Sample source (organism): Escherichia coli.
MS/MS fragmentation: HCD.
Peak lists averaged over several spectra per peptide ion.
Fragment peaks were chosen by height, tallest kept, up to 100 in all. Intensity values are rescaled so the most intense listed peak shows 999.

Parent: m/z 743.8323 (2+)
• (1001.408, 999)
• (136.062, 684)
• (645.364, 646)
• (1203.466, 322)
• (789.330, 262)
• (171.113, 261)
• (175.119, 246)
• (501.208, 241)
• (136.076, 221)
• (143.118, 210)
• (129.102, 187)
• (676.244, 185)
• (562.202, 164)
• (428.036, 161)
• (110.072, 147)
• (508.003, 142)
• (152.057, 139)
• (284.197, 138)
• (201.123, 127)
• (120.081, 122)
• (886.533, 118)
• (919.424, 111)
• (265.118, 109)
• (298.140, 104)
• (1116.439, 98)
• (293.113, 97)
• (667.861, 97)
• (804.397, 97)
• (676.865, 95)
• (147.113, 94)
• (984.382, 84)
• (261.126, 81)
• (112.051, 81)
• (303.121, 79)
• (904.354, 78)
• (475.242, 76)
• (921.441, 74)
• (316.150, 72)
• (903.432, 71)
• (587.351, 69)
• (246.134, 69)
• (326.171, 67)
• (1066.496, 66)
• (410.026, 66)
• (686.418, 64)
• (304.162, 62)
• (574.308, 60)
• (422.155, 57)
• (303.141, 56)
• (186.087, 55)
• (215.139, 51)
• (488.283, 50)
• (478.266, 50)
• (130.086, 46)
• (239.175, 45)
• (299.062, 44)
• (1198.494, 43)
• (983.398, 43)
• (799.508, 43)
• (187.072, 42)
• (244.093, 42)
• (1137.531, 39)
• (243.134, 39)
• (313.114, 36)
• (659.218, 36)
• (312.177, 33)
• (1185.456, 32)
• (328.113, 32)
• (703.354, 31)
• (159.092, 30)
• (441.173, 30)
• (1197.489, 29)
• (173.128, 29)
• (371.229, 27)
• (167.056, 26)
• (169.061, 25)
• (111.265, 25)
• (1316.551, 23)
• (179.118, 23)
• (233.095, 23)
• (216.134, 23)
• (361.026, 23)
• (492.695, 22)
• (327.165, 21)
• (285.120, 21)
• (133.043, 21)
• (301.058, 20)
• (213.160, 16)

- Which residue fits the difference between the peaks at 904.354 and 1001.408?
  Subtraction gives 97.054, which matches the residue mass of proline (P) (97.053).

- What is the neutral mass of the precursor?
  Evaluating 2 × (m/z − 1.00728) gives 1485.650 Da.

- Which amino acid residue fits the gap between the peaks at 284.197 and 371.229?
  The interval measures 87.032 and matches serine (S), residue mass 87.032.

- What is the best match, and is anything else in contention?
  GLISDPDLNGSY(ph)R
ID confidence: 99%

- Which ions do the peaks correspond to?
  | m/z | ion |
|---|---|
| 136.076 | immonium Y |
| 143.118 | a2+ |
| 171.113 | b2+ |
| 175.119 | y1+ |
| 284.197 | b3+ |
| 298.140 | int(ISD-H2O) |
| 316.150 | int(ISD) |
| 326.171 | int(PDL) |
| 328.113 | int(DPD) |
| 371.229 | b4+ |
| 492.695 | y8-NH3++ |
| 501.208 | y8++ |
| 562.202 | y4+ |
| 659.218 | y5-NH3+ |
| 676.244 | y5+ |
| 789.330 | y6+ |
| 904.354 | y7+ |
| 983.398 | y8-H2O+ |
| 984.382 | y8-NH3+ |
| 1001.408 | y8+ |
| 1116.439 | y9+ |
| 1185.456 | y10-H2O+ |
| 1203.466 | y10+ |
| 1316.551 | y11+ |

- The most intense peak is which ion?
  m/z: 1001.408 | Ion: y8+ | Description: the last 8 residues (PDLNGSYR), charge 1+

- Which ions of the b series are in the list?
  b2, b3 and b4.

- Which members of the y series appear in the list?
  y1, y4, y5, y6, y7, y8, y9, y10 and y11.

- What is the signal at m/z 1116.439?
  Ion y9+ is the peak at m/z 1116.439: the last 9 residues (DPDLNGSYR), charge 1+.